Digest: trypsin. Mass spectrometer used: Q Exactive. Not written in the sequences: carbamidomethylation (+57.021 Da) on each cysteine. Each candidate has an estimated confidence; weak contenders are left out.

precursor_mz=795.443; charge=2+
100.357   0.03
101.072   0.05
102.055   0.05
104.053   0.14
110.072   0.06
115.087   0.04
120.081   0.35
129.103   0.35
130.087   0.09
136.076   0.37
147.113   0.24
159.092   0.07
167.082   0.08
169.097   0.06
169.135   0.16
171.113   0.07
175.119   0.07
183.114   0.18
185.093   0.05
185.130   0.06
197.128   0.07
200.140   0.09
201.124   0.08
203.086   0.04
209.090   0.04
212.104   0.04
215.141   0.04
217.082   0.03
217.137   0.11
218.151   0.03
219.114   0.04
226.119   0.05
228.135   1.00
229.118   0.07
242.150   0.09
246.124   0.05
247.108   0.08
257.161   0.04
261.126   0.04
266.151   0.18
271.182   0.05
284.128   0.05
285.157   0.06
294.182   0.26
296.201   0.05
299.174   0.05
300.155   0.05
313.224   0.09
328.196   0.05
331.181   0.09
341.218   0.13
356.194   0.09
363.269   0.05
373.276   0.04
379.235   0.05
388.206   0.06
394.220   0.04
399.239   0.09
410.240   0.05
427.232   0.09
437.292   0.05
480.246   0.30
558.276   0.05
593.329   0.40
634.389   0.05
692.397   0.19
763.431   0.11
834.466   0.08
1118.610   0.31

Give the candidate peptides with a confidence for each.
AGVLMGGGIAAVLGEFK
Reliability: secure

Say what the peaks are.
101.072 is a2, 102.055 is E immonium, 104.053 is M immonium, 120.081 is F immonium, 129.103 is y1-H2O, 130.087 is y1-NH3, 147.113 is y1, 171.113 is internal GI, 185.130 is internal IA, 200.140 is a3, 228.135 is b3, 242.150 is internal GIA, 285.157 is internal GGGI, 294.182 is y2, 299.174 is internal GGIA, 300.155 is internal LGE, 313.224 is a4, 341.218 is b4, 480.246 is y4, 593.329 is y5, 692.397 is y6, 763.431 is y7, 834.466 is y8, 1118.610 is y12

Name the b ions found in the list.
b3 and b4.

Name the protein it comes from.
Xanthine/uracil/vitamin C permease (HMPREF9195_01870, A0AA87NPQ9, Treponema medium), residues 155 to 171.

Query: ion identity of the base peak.
The peak at m/z 228.135 belongs to b3, i.e. the first 3 residues (AGV), charge 1+.